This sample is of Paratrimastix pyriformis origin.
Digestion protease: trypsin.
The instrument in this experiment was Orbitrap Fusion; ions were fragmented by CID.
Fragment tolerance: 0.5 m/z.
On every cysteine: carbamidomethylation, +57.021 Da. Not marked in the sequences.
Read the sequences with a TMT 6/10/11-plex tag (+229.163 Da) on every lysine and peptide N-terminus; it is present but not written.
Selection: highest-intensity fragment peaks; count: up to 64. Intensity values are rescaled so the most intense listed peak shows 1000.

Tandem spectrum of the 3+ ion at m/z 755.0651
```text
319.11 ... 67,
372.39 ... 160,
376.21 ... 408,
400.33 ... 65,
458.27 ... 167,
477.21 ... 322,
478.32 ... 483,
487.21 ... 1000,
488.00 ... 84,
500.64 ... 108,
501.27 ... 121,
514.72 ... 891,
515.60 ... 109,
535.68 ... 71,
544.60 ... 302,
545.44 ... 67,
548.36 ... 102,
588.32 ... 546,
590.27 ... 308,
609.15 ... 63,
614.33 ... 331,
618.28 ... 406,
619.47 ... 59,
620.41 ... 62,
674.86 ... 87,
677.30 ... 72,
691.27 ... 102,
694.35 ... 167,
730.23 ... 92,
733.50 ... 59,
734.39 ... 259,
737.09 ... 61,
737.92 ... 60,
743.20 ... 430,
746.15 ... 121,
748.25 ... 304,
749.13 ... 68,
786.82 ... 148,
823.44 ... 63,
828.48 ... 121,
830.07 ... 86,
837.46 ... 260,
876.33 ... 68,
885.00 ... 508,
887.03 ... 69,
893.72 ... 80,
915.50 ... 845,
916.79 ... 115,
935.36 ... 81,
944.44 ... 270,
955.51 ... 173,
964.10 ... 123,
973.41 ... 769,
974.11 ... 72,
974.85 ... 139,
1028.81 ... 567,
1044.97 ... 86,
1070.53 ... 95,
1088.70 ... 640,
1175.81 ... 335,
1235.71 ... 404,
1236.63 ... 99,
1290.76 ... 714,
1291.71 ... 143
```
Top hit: AVTIEGDIFDPQGTLTGGSR [0.99]
Calculated mass: 2262.1695 Da
Error: +1.8 ppm
Species: Paratrimastix pyriformis
Measured neutral mass: 2262.173 Da
Order not shown by the fragments: A1-V2, G6-D7, G18-S19
Peak identities: [(319.11, "y3"), (372.39, "a2 or b5^2"), (376.21, "y4"), (400.33, "b2"), (458.27, "b7^2"), (477.21, "y5"), (487.21, "y10^2"), (501.27, "b3"), (535.68, "y11-H2O^2"), (544.60, "y11^2"), (590.27, "y6"), (614.33, "b4"), (618.28, "y12^2"), (674.86, "y13^2"), (691.27, "y7"), (694.35, "b11^2"), (743.20, "b5"), (748.25, "y8"), (749.13, "y8 13C"), (786.82, "b13^2"), (828.48, "b14-H2O^2"), (837.46, "b14^2"), (876.33, "y9"), (885.00, "b15-H2O^2"), (915.50, "b7"), (944.44, "b16^2"), (955.51, "y10-H2O"), (964.10, "b17-H2O^2"), (973.41, "y10 or b17^2"), (1028.81, "b8"), (1044.97, "b19^2"), (1070.53, "y11-H2O"), (1088.70, "y11"), (1175.81, "b9"), (1235.71, "y12"), (1236.63, "y12 13C"), (1290.76, "b10"), (1291.71, "b10 13C")]